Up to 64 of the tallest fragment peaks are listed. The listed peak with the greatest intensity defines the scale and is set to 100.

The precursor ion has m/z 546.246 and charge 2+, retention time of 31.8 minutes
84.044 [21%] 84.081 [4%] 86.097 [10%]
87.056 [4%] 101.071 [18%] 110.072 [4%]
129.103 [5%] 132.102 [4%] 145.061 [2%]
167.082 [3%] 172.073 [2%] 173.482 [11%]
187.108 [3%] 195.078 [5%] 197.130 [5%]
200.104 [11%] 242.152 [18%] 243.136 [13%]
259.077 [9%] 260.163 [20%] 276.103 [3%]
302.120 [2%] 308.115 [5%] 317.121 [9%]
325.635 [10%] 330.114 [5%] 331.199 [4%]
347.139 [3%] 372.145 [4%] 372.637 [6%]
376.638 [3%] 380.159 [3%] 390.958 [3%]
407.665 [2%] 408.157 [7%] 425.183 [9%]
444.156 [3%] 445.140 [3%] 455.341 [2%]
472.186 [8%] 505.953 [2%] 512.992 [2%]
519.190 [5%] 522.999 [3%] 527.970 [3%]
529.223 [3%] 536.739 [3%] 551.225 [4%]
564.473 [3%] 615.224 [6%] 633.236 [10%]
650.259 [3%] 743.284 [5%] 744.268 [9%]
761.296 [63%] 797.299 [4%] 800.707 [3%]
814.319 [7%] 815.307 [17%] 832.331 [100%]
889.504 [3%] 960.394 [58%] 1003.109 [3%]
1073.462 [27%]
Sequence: QM(ox)ADGNQAQL (prob. 99%)
Chemical formula: C42H70N14O18S; Intensity explained: 70%; Bond coverage: 7 of 9
Assigned peaks: 132.10 y1, 260.16 y2, 331.20 y3, 276.10 b2, 347.14 b3, 519.19 b5, 633.24 b6, 761.30 b7, 832.33 b8, 960.39 b9, 242.15 y2-H2O, 243.14 y2-NH3, 259.08 b2-NH3, 330.11 b3-NH3, 444.16 b4-H2O, 445.14 b4-NH3, 615.22 b6-H2O, 743.28 b7-H2O, 744.27 b7-NH3, 814.32 b8-H2O, 815.31 b8-NH3, 101.07 a1, 172.07 internal GN, 200.10 internal QA, 84.04 imm Q-NH3, 86.10 imm L/I, 87.06 imm N

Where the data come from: Organism(s): Homo sapiens. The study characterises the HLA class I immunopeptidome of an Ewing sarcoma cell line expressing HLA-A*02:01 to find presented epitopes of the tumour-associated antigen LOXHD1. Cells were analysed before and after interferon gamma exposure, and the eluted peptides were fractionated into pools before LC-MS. The sample: run type: fraction series; strain: SK-N-MC expressing HLA-A*02:01; material: cells; health: Ewing sarcoma; treatment: untreated; extract: HLA class I peptides (bb7.2 immunoprecipitation); fraction: 1. Enzyme: none (no digestion step). MS/MS acquired on Orbitrap Fusion.